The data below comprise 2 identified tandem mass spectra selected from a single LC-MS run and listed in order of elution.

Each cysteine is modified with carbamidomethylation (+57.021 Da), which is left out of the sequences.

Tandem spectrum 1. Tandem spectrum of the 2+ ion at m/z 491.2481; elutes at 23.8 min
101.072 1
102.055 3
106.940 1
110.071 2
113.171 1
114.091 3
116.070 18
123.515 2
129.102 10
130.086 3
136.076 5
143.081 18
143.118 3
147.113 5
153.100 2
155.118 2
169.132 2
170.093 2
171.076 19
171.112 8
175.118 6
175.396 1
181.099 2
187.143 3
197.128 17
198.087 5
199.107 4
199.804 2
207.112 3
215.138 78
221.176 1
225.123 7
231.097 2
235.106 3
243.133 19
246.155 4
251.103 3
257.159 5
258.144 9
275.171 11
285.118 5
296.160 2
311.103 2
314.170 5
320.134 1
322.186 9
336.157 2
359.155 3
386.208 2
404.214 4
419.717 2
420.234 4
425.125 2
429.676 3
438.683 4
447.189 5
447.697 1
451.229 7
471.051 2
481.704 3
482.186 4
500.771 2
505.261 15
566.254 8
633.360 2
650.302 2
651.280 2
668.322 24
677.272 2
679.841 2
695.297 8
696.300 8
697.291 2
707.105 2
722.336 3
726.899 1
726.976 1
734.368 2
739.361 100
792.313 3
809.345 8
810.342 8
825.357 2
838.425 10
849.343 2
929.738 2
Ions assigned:
101.072: imm. Q
102.055: imm. E
116.070: a1+
129.102: y1-H2O+
130.086: y1-NH3+
136.076: imm. Y
143.118: int VA-CO
147.113: y1+
171.112: int VA
207.112: int AY-CO
215.138: a2+
225.123: b2-H2O+
231.097: int TE
235.106: int AY
243.133: b2+
257.159: y2-H2O+
258.144: y2-NH3+
275.171: y2+
296.160: b3-H2O+
314.170: b3+
336.157: int AYT
359.155: int TEQ
404.214: y3+
419.717: y7++
505.261: y4+
668.322: y5+
722.336: y6-NH3+
739.361: y6+
838.425: y7+
Suggested sequence: [Acetyl]-TVAYTEQK
Chance of being right: 0.99
Explained intensity: 62%
Species: Homo sapiens

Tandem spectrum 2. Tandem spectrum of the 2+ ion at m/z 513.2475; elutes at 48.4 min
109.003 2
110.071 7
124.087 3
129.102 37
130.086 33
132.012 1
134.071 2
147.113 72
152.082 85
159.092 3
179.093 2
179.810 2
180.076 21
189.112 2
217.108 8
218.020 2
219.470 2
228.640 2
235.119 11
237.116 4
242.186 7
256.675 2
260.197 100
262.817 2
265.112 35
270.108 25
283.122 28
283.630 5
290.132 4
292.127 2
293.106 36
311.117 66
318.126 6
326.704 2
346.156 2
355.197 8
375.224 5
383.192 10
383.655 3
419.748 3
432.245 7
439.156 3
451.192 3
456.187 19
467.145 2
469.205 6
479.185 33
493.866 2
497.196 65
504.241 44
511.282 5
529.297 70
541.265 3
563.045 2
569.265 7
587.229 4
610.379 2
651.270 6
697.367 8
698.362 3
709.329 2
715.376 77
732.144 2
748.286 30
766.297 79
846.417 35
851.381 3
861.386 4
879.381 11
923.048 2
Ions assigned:
110.071: imm. H
129.102: y1-H2O+
130.086: y1-NH3+
147.113: y1+
152.082: a1+
159.092: imm. W
180.076: b1+
242.186: y2-H2O+
260.197: y2+
270.108: int PGD
283.122: a2+
290.132: int MW-CO
293.106: b2-H2O+
311.117: b2+
318.126: int MW
375.224: y3+
383.192: int PGDI
383.655: b6++
432.245: y4+
456.187: int WPGD
469.205: a3+
479.185: b3-H2O+
497.196: b3+
504.241: parent-H2O++
511.282: y5-H2O+
529.297: y5+
651.270: b5+
697.367: y6-H2O+
715.376: y6+
748.286: b6-H2O+
766.297: b6+
846.417: y7+
851.381: a7+
879.381: b7+
Suggested sequence: [Acetyl]-HMWPGDIK
Chance of being right: 0.99
Explained intensity: 88%

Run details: The sample analysed here came from Homo sapiens. The proteins were cleaved with trypsin. Precursor fragmentation: HCD.